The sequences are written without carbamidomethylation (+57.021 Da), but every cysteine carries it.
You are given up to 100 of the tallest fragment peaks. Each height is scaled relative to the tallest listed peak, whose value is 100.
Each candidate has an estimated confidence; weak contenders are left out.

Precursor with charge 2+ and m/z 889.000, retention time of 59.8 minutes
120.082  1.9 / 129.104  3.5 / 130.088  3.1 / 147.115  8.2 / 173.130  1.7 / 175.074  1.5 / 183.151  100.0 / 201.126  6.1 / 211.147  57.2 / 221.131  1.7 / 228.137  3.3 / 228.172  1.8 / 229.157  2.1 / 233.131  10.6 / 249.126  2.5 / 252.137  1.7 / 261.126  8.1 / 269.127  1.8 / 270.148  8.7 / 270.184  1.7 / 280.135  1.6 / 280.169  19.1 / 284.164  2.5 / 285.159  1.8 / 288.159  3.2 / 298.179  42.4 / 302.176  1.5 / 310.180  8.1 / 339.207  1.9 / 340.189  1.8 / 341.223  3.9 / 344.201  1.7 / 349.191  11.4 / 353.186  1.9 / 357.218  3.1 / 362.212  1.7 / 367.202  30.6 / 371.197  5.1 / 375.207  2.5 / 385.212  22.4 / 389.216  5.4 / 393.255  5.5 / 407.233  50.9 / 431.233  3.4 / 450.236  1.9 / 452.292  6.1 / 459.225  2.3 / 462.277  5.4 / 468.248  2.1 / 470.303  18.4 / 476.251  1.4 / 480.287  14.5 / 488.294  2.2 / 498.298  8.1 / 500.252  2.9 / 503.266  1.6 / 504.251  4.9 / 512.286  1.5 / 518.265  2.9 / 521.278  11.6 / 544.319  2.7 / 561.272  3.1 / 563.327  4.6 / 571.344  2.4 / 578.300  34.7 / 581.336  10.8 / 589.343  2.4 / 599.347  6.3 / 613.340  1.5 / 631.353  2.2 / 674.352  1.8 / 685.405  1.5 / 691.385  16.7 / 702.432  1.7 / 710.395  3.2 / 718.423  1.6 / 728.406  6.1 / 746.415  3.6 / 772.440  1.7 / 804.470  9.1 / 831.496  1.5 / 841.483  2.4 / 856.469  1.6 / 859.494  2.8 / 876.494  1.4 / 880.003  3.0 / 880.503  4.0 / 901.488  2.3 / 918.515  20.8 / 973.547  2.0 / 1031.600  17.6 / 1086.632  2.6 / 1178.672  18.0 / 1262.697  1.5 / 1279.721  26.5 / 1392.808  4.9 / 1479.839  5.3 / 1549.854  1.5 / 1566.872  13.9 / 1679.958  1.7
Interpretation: PLSSLTFLNLLGNPYK, 99%
Formula: C84H133N19O23
Calculated monoisotopic mass: 1775.9822 Da
Share of listed intensity explained: 88%
Protein: Toll-like receptor 2 (TLR2, O60603)
Location: 122-137
Species: Homo sapiens
Precursor neutral mass: 1775.985 Da
Identified fragments: 120.08 [immonium F], 129.10 [y(1)-H2O], 130.09 [y(1)-NH3], 147.12 [y(1)], 173.13 [int LS-CO], 175.07 [int SS], 183.15 [a(2)], 201.13 [int LS], 211.15 [b(2)], 221.13 [int TF-CO], 228.14 [int LN], 233.13 [int PY-CO], 249.13 [int TF], 261.13 [int PY], 269.13 [int GNP], 270.15 [int LSS-H2O], 270.18 [a(3)], 280.17 [b(3)-H2O], 284.16 [int SLT-H2O], 285.16 [int LGN], 288.16 [int LSS], 298.18 [b(3)], 302.18 [int SLT], 310.18 [y(2)], 341.22 [int LNL], 344.20 [int LTF-H2O], 357.22 [a(4)], 362.21 [int LTF], 367.20 [b(4)-H2O], 375.21 [int FLN], 385.21 [b(4)], 407.23 [y(3)], 470.30 [a(5)], 480.29 [b(5)-H2O], 488.29 [int FLNL], 498.30 [b(5)], 503.27 [y(4)-H2O], 504.25 [y(4)-NH3], 521.28 [y(4)], 561.27 [y(5)-NH3], 578.30 [y(5)], 581.34 [b(6)-H2O], 599.35 [b(6)], 631.35 [y(11)-H2O++], 674.35 [y(6)-NH3], 691.39 [y(6)], 718.42 [a(7)], 728.41 [b(7)-H2O], 746.42 [b(7)], 804.47 [y(7)], 859.49 [b(8)], 880.00 [p-H2O++], 880.50 [p-NH3++], 901.49 [y(8)-NH3], 918.52 [y(8)], 973.55 [b(9)], 1031.60 [y(9)], 1086.63 [b(10)], 1178.67 [y(10)], 1262.70 [y(11)-NH3], 1279.72 [y(11)], 1392.81 [y(12)], 1479.84 [y(13)], 1549.85 [y(14)-NH3], 1566.87 [y(14)], 1679.96 [y(15)]

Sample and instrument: In terms of species, the sample is from Homo sapiens. Proteins were subjected to digestion with trypsin. The technique used to fragment the peptides was HCD.